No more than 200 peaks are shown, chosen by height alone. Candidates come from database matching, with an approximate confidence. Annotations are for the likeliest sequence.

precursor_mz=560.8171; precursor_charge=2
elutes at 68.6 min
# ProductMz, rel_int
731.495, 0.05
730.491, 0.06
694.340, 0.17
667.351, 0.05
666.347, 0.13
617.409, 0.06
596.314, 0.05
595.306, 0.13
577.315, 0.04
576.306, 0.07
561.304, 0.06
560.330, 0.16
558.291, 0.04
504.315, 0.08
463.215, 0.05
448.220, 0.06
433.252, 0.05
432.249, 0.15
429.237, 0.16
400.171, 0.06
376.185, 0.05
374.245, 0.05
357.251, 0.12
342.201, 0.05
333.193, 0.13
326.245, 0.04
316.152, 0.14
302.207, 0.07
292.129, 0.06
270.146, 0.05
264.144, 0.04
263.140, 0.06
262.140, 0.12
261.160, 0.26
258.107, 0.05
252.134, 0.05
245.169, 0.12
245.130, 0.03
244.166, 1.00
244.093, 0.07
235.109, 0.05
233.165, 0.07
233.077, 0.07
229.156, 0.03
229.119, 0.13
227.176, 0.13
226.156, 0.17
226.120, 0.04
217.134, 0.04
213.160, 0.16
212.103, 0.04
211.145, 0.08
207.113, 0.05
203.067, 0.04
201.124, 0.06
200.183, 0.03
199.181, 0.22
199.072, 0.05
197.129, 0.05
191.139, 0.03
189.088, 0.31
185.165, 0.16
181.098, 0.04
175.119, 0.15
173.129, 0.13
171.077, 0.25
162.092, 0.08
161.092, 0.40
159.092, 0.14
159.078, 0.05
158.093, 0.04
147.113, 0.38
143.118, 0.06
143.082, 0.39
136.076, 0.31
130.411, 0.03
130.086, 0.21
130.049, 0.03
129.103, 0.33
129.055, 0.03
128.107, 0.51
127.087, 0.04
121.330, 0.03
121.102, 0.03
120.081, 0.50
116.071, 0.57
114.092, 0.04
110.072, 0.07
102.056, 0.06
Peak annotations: 147.113 = y1, 244.166 = y2, 357.251 = y3, 504.315 = y4, 617.409 = y5, 730.491 = y6, 189.088 = b2, 129.103 = y1-H2O, 130.086 = y1-NH3, 226.156 = y2-H2O, 171.077 = b2-H2O, 258.107 = b3-H2O, 161.092 = a2, 316.152 = internal-SDI, 342.201 = internal-DII, 374.245 = internal-IIF, 429.237 = internal-SDII, 120.081 = immonium F, 245.169 = y2 isotope, 731.495 = y6 isotope
Best candidate: STSDIIFLPK - 99%
Formula: C52H85N11O16; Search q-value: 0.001; Protein match: UDP-glucuronate decarboxylase (PHATRDRAFT_41531, B7GEG7); Protein positions: 445-454; Order not fixed by the main ion series: S1-T2, S3-D4

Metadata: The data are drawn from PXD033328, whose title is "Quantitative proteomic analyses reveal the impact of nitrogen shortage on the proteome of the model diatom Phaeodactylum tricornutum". The sample was prepared from Phaeodactylum tricornutum. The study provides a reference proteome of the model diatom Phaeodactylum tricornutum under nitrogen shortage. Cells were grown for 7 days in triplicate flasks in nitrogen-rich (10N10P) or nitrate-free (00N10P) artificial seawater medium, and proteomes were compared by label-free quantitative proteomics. The sample: strain: Pt1 CCMP2561; material: cells; time: 7 days. The proteins were cleaved with trypsin. The fragmentation method was HCD, and the measurements were made on Q Exactive HF.